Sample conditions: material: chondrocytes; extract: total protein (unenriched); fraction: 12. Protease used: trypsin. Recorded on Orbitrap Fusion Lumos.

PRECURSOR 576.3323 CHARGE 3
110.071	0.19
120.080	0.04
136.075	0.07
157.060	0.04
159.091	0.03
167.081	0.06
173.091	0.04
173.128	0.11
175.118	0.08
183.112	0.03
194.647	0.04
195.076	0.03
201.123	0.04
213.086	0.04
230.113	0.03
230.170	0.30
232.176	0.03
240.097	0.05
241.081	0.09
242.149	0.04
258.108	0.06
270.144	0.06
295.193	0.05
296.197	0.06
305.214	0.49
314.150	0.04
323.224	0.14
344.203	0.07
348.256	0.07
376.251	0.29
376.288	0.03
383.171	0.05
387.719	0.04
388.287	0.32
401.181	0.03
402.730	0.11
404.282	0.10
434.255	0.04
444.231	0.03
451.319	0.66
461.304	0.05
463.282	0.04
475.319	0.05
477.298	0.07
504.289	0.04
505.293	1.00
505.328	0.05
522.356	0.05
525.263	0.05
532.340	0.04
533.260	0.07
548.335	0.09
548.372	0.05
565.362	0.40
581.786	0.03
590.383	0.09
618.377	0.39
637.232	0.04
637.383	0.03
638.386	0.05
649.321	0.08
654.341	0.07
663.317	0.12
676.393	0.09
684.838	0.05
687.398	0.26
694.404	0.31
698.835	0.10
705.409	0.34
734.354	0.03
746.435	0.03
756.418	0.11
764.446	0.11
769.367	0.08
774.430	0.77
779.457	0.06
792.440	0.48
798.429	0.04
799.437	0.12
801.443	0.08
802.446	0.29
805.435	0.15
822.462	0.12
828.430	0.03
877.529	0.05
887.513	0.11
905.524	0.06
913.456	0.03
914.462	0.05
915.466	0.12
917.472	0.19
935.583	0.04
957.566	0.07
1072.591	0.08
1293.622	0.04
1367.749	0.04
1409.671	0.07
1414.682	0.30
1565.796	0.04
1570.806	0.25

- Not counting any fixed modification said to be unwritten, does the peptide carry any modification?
  Yep: a TMTpro tag on the N-terminus and a TMTpro tag on K10.

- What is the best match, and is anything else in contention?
  1) [+304.2071]-AEISSIQENK[+304.2071], probability 99%

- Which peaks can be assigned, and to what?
  y1 = 451.32, y2 = 565.36, y3 = 694.40, y4 = 822.46, b1 = 376.25, b2 = 505.29, b3 = 618.38, b4 = 705.41, b5 = 792.44, b6 = 905.52, y2-NH3 = 548.34, y3-H2O = 676.39, y4-NH3 = 805.44, y4-H2O^2 = 402.73, b4-H2O = 687.40, b5-H2O = 774.43, b6-H2O = 887.51, a1 = 348.26, a2 = 477.30, a3 = 590.38, a5 = 764.45, a6 = 877.53, internal IS-CO = 173.13, internal IS-H2O = 183.11, internal IS = 201.12, internal QE-CO = 230.11, internal QE-H2O = 240.10, internal IQ = 242.15, internal QE = 258.11, cleaved tag = 305.21